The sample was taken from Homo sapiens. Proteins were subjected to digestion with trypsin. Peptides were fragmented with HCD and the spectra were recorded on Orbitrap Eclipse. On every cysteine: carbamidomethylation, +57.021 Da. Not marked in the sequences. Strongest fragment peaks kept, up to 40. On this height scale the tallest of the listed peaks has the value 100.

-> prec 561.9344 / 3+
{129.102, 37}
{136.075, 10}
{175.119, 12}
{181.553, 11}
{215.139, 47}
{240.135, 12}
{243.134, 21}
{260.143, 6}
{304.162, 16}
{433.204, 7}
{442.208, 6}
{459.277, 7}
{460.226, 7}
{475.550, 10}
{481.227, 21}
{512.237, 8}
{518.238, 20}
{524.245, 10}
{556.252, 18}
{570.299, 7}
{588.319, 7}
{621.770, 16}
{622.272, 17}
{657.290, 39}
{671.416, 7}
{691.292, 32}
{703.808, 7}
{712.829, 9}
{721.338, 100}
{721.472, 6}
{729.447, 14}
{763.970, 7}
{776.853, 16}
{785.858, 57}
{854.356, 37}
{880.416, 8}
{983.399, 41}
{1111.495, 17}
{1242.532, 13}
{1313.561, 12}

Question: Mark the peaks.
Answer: y(1) 175.119, y(2) 304.162, y(3) 433.204, y(5) 691.292, y(6) 854.356, y(7) 983.399, y(8) 1111.495, y(8)++ 556.252, y(9) 1242.532, y(9)++ 621.770, y(10) 1313.561, y(10)++ 657.290, y(11)++ 721.338, y(11)+++ 481.227, y(12)++ 785.858, y(12)+++ 524.245, b(2) 243.134, y(11)-NH3++ 712.829, y(12)-H2O++ 776.853, a(2) 215.139, MK internal 260.143, KAMK internal 459.277, EKAM internal 460.226, Imm-Y 136.075, y(9)++ isotope 622.272

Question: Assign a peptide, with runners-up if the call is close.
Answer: IEKAMKEYEEEER
Certainty: near certain